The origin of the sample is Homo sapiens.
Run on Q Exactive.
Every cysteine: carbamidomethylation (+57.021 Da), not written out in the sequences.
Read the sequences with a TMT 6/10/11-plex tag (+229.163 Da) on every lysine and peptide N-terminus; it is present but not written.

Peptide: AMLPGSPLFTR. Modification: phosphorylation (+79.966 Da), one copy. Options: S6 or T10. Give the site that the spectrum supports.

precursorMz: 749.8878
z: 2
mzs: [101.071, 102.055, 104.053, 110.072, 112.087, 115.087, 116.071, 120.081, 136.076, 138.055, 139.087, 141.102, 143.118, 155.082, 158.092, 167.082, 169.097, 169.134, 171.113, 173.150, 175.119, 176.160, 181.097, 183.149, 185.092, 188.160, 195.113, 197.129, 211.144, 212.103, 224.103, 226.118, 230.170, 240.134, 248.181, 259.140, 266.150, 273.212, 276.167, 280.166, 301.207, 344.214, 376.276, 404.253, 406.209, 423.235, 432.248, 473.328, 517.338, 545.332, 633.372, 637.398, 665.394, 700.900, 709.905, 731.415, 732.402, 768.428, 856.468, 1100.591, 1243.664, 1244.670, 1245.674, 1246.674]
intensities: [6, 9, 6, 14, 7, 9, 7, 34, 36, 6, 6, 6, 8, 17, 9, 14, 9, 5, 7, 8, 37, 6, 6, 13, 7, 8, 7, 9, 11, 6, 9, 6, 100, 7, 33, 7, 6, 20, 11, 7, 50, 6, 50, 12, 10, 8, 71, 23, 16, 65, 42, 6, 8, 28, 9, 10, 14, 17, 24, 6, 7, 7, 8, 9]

A fit to y2 at 276.167, y3 at 423.235 and y5 at 633.372 is obtained with S6 and not with T10. The peptide is AMLPGS(+79.97)PLFTR; the site is S6.

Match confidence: near certain
Annotated peaks:
  104.053 immonium M
  112.087 immonium R-17
  120.081 immonium F
  155.082 int. PG
  158.092 y1-17
  175.119 y1
  183.149 int. LP-28
  211.144 int. LP
  230.170 cleaved tag
  259.140 y2-17
  273.212 a1
  276.167 y2
  301.207 b1
  404.253 a2
  406.209 y3-17
  423.235 y3
  432.248 b2
  517.338 a3
  545.332 b3
  633.372 y5
  700.900 precursor-98^2+
  768.428 b6-98
  856.468 y8-98
  1100.591 y10-98